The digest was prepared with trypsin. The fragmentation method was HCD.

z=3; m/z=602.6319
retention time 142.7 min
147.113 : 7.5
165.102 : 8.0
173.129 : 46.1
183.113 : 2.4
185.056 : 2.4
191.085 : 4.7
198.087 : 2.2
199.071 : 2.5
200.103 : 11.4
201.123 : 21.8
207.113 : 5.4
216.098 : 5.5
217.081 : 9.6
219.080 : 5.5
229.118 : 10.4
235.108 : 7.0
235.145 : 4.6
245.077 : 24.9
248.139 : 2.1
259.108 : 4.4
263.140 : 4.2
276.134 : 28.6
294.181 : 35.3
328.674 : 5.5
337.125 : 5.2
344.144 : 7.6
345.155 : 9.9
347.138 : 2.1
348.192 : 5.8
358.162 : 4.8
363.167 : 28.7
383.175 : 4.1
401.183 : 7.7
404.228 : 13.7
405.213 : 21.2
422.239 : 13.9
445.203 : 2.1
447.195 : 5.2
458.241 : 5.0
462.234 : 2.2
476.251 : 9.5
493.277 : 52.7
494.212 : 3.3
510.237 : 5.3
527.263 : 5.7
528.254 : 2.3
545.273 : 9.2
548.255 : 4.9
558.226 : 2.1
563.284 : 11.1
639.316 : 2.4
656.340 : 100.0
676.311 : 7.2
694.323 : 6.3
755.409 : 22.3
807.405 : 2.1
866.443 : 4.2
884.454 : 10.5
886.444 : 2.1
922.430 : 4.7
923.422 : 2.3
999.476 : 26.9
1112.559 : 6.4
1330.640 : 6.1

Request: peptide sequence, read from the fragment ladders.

With m/z 602.6319 and charge 3+, the precursor has a neutral mass of 1804.874 Da.

Here is the y series, read from the C-terminus and starting from water plus a proton (19.018):
y1 147.113: +128.095 = K
y2 294.181: +147.068 = F
y3 422.239: +128.058 = Q
y4 493.277: +71.038 = A
y5 656.340: +163.063 = Y
y6 755.409: +99.069 = V
y7 884.454: +129.045 = E
y8 999.476: +115.022 = D
y9 1112.559: +113.083 = L/I
y11 1330.640: +218.081 = possibly A + M(+15.99), or M + S
Remaining mass between the last y ion and MH+: 475.24 = a gap that this step does not resolve

The b-ion series, read from the N-terminus, with a start of 1.007 (one proton):
b2 201.123: +200.116 = possibly L/I + S, or T + V
b3 348.192: +147.069 = F
b4 476.251: +128.059 = Q
b5 563.284: +87.033 = S
b6 694.323: +131.039 = M
b7 807.405: +113.082 = L/I
b8 922.430: +115.025 = D

Partial sequence: [gap 200.116]FQSMLDEVYAQFK. Read L as L or I.

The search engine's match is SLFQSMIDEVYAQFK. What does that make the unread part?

The gap of 200.116 is SL, calculated 200.116.
Peptide mass: 1804.871 Da (calculated).

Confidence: confident
Identified fragments:
y5 656.340
y4 493.277
a2 173.129
y2 294.181
FQS internal 363.167
FQ internal 276.134
y8 999.476
DE internal 245.077
y6 755.409
b2 201.123
y3-NH3 405.213
y3 422.239
y3-H2O 404.228
AQ internal 200.103
b5 563.284
y7 884.454
ID internal 229.118
FQS-H2O internal 345.155
DE-CO internal 217.081
b4 476.251
b5-H2O 545.273
DEV internal 344.144
y1 147.113
b6-H2O 676.311
YA internal 235.108
y9 1112.559
b6 694.323
y11 1330.640
b3 348.192
QS internal 216.098
SM internal 219.080
y5(2+) 328.674
YA-CO internal 207.113
YAQF internal 510.237
b4-H2O 458.241
IDE internal 358.162
b8 922.430
SM-CO internal 191.085
VY-CO internal 235.145
y7-H2O 866.443
VY internal 263.140
y5-NH3 639.316
b2-H2O 183.113
QS-H2O internal 198.087
VYAQ internal 462.234
QSM internal 347.138
FQ-CO internal 248.139
b7 807.405